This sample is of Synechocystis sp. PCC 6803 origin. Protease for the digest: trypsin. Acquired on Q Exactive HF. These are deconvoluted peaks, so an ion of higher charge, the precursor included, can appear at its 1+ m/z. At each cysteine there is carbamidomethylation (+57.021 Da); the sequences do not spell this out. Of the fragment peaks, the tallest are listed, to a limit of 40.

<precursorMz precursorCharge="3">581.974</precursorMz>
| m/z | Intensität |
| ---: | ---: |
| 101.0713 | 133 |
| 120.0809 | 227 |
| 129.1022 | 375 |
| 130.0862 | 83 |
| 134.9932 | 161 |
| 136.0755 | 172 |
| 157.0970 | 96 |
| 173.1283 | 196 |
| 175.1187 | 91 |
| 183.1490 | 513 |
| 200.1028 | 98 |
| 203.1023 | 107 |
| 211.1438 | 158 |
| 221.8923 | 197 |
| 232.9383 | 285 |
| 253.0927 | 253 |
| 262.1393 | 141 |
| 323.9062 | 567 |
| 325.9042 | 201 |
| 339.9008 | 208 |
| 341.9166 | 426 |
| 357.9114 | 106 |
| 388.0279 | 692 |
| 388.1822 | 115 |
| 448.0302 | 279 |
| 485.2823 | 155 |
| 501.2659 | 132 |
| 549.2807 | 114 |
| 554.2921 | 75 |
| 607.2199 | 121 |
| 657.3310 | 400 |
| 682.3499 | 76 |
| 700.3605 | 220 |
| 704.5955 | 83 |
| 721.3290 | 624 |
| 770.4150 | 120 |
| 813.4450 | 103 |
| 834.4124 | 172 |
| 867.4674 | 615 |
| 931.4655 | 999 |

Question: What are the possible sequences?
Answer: TTGQIAQIPIGDAM[Oxidation]VGR
Confidence: very strong, 99%
Lower-ranked matches: none

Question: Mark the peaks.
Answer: 175.1187 -> y1 | 549.2807 -> y5 | 721.3290 -> y7 | 834.4124 -> y8 | 931.4655 -> y9 | 203.1023 -> b2 | 388.1822 -> b4 | 501.2659 -> b5 | 700.3605 -> b7 | 813.4450 -> b8 | 485.2823 -> y5-CH4SO | 657.3310 -> y7-CH4SO | 770.4150 -> y8-CH4SO | 867.4674 -> y9-CH4SO | 554.2921 -> b6-H2O | 682.3499 -> b7-H2O | 101.0713 -> immonium Q

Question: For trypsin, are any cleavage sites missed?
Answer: The peptide contains none.

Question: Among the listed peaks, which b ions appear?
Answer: b2, b4, b5, b7 and b8.

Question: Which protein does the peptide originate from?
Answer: ATP synthase subunit alpha (atpA, P27179), residues 91 to 107.

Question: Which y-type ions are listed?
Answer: y1, y5, y7, y8 and y9.